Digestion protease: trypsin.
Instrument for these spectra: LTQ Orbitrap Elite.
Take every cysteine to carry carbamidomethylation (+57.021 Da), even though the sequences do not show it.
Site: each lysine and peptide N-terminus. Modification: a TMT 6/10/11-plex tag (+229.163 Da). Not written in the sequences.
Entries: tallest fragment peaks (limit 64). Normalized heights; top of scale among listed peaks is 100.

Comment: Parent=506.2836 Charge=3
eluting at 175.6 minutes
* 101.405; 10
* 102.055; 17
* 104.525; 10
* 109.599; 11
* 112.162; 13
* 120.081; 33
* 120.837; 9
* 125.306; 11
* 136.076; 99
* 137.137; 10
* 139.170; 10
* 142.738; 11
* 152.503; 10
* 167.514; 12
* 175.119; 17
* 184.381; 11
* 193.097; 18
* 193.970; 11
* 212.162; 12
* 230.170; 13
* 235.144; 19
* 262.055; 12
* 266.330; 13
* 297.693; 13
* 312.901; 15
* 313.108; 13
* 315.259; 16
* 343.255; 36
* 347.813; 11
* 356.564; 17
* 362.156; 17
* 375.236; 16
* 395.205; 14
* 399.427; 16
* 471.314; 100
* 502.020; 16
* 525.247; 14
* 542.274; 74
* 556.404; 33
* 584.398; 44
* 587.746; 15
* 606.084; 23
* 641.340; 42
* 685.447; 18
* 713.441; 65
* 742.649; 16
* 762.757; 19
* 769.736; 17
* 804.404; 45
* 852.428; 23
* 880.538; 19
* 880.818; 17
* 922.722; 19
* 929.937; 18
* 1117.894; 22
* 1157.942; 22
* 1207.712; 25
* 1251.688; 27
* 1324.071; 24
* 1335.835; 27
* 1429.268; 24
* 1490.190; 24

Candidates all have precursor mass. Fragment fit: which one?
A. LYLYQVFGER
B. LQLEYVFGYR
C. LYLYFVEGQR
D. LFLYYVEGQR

It is B, LQLEYVFGYR.

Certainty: 0.99
Annotated peaks:
- 102.055: imm(E)
- 120.081: imm(F)
- 136.076: imm(Y)
- 175.119: y1
- 230.170: tag ion
- 315.259: a1
- 343.255: b1
- 395.205: y3
- 471.314: b2
- 525.247: y4-NH3
- 542.274: y4
- 556.404: a3
- 584.398: b3
- 641.340: y5
- 685.447: a4
- 713.441: b4
- 804.404: y6